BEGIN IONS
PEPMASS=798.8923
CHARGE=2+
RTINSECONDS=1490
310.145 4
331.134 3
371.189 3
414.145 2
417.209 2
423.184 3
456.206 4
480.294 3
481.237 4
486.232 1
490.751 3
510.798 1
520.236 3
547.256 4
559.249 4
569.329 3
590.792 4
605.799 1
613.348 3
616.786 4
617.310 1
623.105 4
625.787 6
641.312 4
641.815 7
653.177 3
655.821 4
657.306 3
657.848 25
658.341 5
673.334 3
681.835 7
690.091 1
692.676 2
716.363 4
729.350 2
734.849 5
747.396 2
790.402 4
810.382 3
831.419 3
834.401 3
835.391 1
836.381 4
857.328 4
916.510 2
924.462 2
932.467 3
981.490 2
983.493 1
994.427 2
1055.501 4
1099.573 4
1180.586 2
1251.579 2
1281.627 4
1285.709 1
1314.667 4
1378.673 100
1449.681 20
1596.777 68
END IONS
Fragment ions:
y5: 673.334
y6 +H: 810.382
y8++ +GL: 490.751
y10 +EA: 1180.586
y10++: 590.792
y11 +T: 1281.627
y11++: 641.312
y12 +P: 1378.673
b4: 417.209
b9: 924.462
y4-CH4SO: 480.294
y13-H2O++: 716.363
p: 1596.777
internal EAGL: 371.189
internal HEM(ox): 414.145
internal PTEAG: 456.206
Peptide call: FAPTEAGLHEM(ox)HIK
Certainty: 90%
Runners-up: nothing close
Formula: C71H109N19O21S | Calculated monoisotopic mass: 1595.7766 Da | Explained intensity: 54% | Backbone bonds with an ion: 6 of 13 | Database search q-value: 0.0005 | Observed mass: 1595.770 Da | Order taken from the database: F1-A2, E5-A6, G7-L8, E10-K14

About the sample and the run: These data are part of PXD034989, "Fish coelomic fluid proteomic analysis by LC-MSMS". Digestion of the proteins employed trypsin. Recorded on timsTOF Pro.